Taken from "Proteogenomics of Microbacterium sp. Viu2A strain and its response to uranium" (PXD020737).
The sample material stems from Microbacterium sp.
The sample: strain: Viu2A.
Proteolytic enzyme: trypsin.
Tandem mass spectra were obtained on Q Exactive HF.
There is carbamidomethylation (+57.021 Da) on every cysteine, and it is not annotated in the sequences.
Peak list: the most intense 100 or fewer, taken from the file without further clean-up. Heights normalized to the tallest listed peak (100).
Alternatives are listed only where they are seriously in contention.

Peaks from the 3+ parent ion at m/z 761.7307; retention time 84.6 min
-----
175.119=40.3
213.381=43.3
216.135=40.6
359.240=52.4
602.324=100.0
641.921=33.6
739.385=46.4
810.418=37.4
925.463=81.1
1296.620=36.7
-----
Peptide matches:
* SKGNLVLFQEELDAHGADALR - 90%
PTMs: none
Error: +2.1 ppm
Intensity explained: 69%
Bonds covered: 7 of 20
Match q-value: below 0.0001
Fragment matches:
  175.119 y1
  216.135 b2
  359.240 y3
  602.324 y6
  739.385 y7
  810.418 y8
  1296.620 y12